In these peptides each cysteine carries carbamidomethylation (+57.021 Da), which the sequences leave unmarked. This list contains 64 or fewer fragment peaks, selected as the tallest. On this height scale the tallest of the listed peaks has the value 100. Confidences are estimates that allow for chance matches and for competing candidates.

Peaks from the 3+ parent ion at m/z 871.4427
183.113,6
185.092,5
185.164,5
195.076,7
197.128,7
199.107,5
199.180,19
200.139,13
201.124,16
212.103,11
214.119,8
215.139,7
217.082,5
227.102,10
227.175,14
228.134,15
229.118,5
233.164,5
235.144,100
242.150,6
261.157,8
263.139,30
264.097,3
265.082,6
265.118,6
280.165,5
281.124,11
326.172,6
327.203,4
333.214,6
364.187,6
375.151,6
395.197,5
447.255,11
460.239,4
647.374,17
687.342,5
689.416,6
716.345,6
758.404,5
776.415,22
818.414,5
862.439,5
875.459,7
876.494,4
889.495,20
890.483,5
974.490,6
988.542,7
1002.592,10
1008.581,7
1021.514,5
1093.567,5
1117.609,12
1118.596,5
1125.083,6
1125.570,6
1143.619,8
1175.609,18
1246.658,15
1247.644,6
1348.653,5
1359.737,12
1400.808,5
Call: YVTGTDLLDM[Oxidation]KLEDILESINSVK
Reliability: 90%
Modifications: oxidation on M10
Matched intensity: 65%
Protein: Transmembrane p24 trafficking protein 5 (TMED5, A0A674GLW1)
Location: 140-162
Order not shown by the fragments: Y1-V2, G4-D6, D9-K11, S18-I19, S21-K23
Fragment matches:
ion	m/z
y3	333.214
y4	447.255
y6	647.374
y7	776.415
y8	889.495
y9	1002.592
y10	1117.609
y11	1246.658
y12	1359.737
y15²⁺	875.459
y17²⁺	988.542
y20²⁺	1125.083
y21²⁺	1175.609
b2	263.139
b3	364.187
y7-H2O	758.404
b17-H2O²⁺	974.490
a2	235.144
VT-H2O internal	183.113
LL-CO internal	199.180
IN-CO internal	200.139
VT internal	201.124
TD internal	217.082
LL internal	227.175
IN internal	228.134
DL internal	229.118
TGTD internal	375.151

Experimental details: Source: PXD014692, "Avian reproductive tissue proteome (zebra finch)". Sample source (organism): Taeniopygia guttata. The study characterises the germline-restricted chromosome (GRC) of the zebra finch and tests whether GRC-linked gene paralogs are translated. Testes from seven males and ovaries from two females were analysed by gel-fractionated shotgun proteomics, searching for peptides specific to GRC-linked versus autosomal paralogs. Sample details: run type: fraction series; extract: RIPA buffer protein extract, SDS-PAGE in-gel tryptic digest. Protease for the digest: trypsin. Instrument used: Q Exactive. Fragmentation used: HCD.